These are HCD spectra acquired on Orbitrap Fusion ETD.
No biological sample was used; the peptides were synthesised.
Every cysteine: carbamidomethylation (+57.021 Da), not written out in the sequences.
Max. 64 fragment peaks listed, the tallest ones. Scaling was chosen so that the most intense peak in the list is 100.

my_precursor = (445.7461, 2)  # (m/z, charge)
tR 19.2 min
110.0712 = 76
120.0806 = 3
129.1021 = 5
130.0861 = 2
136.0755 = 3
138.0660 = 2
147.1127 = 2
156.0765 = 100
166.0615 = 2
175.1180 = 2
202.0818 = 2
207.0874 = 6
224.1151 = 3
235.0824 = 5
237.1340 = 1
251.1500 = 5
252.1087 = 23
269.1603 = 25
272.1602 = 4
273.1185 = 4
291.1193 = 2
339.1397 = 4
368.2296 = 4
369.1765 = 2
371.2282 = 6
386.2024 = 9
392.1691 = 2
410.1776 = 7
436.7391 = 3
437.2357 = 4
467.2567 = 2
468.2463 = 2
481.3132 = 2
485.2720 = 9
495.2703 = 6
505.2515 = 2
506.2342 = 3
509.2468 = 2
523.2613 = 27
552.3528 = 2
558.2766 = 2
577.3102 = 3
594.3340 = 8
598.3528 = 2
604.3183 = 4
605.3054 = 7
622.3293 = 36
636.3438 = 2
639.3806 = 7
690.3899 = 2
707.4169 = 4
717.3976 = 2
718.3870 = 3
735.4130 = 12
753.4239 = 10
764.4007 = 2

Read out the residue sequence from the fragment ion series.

Since the precursor at m/z 445.7461 has charge 2+, its neutral mass is 889.478 Da.

Start at 19.018 (water plus a proton) and follow the y series from the C-terminus:
y1 156.0765: +137.0587 = H
y2 269.1603: +113.0838 = L/I
y3 368.2296: +99.0693 = V
y4 481.3132: +113.0836 = L/I
y5 552.3528: +71.0396 = A
y6 639.3806: +87.0278 = S
y7 753.4239: +114.0433 = N
From the final y ion to the full peptide (MH+): 137.06 = H

b ladder from the N-terminus, baseline proton = 1.007:
b2 252.1087: +251.1014 = maybe H + N; order not shown
b3 339.1397: +87.0310 = S
b4 410.1776: +71.0379 = A
b5 523.2613: +113.0837 = L/I
b6 622.3293: +99.0680 = V
b7 735.4130: +113.0837 = L/I
Between the last b ion and the whole peptide (MH+ - H2O): 137.06 = H

The peptide comes out as HNSALVIH, calculated mass 889.477 Da. Note that the steps do not separate L from I.

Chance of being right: 0.98
Ions assigned: 110.07 = immonium H; 138.07 = y(1)-H2O; 156.08 = y(1); 202.08 = internal NS; 224.12 = a(2); 235.08 = b(2)-NH3; 251.15 = y(2)-H2O; 252.11 = b(2); 269.16 = y(2); 272.16 = internal SAL; 273.12 = internal NSA; 339.14 = b(3); 368.23 = y(3); 371.23 = internal SALV; 386.20 = internal NSAL; 392.17 = b(4)-H2O; 410.18 = b(4); 436.74 = precursor-H2O^2; 437.24 = precursor-NH3^2; 481.31 = y(4); 495.27 = a(5); 505.25 = b(5)-H2O; 506.23 = b(5)-NH3; 523.26 = b(5); 552.35 = y(5); 594.33 = a(6); 604.32 = b(6)-H2O; 605.31 = b(6)-NH3; 622.33 = b(6); 639.38 = y(6); 707.42 = a(7); 717.40 = b(7)-H2O; 718.39 = b(7)-NH3; 735.41 = b(7); 753.42 = y(7)